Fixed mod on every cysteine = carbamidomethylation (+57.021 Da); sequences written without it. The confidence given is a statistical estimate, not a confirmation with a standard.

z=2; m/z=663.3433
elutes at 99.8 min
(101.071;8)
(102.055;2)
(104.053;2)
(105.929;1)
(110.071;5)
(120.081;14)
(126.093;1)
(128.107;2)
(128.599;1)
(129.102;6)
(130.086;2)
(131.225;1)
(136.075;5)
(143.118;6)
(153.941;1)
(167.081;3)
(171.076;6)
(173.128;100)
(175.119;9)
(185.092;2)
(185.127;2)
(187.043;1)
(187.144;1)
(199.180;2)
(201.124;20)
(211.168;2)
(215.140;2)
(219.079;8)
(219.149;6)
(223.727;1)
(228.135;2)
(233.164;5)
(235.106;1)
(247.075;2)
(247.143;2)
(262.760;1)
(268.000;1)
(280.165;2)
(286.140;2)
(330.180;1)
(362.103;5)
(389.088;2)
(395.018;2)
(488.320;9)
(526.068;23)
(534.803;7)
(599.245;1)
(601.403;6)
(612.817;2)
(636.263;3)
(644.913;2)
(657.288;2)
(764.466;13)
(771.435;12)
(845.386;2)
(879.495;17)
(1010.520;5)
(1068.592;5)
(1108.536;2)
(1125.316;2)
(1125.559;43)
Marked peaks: Imm-M 104.053; Imm-Y 136.075; a2 173.128; y1 175.119; b2 201.124; internal N[+0.9840]M-CO 219.079; internal N[+0.9840]M 247.075; internal N[+0.9840]MD 362.103; y4 488.320; y5 601.403; y10++ 612.817; y6 764.466; y7 879.495; y9-NH3 1108.536; y9 1125.559
Possible identities:
1. TVN[+0.9840]MDYLSLLR (99%)
Calculated mass: 1324.6697 Da
Bonds covered: 7 of 10
Organism: Homo sapiens
Measured neutral mass: 1324.672 Da

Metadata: Sample organism: Homo sapiens. Experimental condition: method: label-free. Cleaved with trypsin. Spectra were acquired by HCD fragmentation.